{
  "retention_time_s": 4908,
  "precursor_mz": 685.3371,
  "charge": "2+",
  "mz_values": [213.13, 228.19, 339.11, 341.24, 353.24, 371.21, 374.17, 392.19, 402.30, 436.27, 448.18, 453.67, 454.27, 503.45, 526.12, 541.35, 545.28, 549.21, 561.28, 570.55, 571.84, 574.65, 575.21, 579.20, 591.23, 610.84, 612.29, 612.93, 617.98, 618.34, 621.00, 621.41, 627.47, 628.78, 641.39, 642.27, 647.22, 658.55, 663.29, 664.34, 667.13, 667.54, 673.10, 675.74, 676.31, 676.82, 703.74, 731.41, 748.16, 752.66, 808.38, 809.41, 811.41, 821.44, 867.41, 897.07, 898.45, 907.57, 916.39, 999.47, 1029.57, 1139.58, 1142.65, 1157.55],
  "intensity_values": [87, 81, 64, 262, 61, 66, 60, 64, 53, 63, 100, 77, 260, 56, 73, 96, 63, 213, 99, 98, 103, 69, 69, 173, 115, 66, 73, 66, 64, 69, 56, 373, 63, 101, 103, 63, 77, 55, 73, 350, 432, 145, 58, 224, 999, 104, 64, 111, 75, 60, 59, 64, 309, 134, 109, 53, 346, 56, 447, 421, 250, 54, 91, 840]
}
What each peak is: y3 = 448.18; y4 = 549.21; y5 = 664.34; y6 = 811.41; y7 = 898.45; y8 = 999.47; y10 = 1157.55; y10(2+) = 579.20; y11(2+) = 628.78; b2 = 213.13; b4 = 371.21; b8 = 821.44; y5-NH3 = 647.22; y10-H2O = 1139.58; b4-H2O = 353.24; b5-H2O = 454.27; b6-H2O = 541.35; precursor-H2O(2+) = 676.31
Putative peptide: LVGTTSFDTSWR, very strong, 99%
Modified residues: none | Molecular formula: C61H92N16O20 | Precursor mass error: -5.6 ppm | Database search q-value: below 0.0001 | Species: Prymnesium parvum

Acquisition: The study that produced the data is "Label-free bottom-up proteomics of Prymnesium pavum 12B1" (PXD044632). Organism: Prymnesium parvum. Recorded for this sample: strain: 12B1; material: lyophilized cell pellet; extract: tryptic peptides (urea/SDS lysate). The sample was digested using trypsin. Acquisition: CID on Orbitrap Fusion. The fragment scans are low resolution (about ±0.5 m/z).